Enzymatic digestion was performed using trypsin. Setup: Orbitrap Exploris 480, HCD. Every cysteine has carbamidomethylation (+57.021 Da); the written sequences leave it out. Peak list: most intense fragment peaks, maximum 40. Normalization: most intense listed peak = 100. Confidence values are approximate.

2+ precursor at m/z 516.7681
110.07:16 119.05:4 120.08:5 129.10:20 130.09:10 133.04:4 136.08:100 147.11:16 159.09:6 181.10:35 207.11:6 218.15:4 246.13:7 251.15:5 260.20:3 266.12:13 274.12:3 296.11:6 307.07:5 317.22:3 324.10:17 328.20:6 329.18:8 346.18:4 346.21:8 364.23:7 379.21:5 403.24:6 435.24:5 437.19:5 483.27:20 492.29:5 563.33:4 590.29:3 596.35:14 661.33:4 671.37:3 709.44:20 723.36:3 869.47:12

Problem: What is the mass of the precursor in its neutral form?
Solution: 1031.522 Da, which is the difference m/z − 1.00728 multiplied by 2.

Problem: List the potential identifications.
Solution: YCLLHQAK (0.99)

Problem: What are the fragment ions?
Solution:
m/z 136.08: immonium Y
m/z 129.10: y1-H2O
m/z 709.44: y6
m/z 483.27: y4
m/z 324.10: b2
m/z 110.07: immonium H
m/z 147.11: y1
m/z 596.35: y5
m/z 266.12: HQ internal
m/z 869.47: y7
m/z 130.09: y1-NH3
m/z 346.21: y3
m/z 329.18: y3-NH3
m/z 364.23: LLH internal
m/z 246.13: CL-CO internal
m/z 328.20: y3-H2O
m/z 296.11: a2
m/z 435.24: y7++
m/z 379.21: LHQ internal
m/z 492.29: LLHQ internal
m/z 437.19: b3
m/z 251.15: LH internal
m/z 218.15: y2
m/z 133.04: immonium C(cam)
m/z 274.12: CL internal

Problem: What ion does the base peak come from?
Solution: The ion immonium Y gives the peak at m/z 136.08; it corresponds to the immonium ion of tyrosine.

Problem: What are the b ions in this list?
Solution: b2 and b3.

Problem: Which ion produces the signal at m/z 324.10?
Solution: m/z 324.10 is labelled b2, which refers to the first 2 residues (YC), charge 1+.

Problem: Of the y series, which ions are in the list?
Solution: y1, y2, y3, y4, y5, y6 and y7.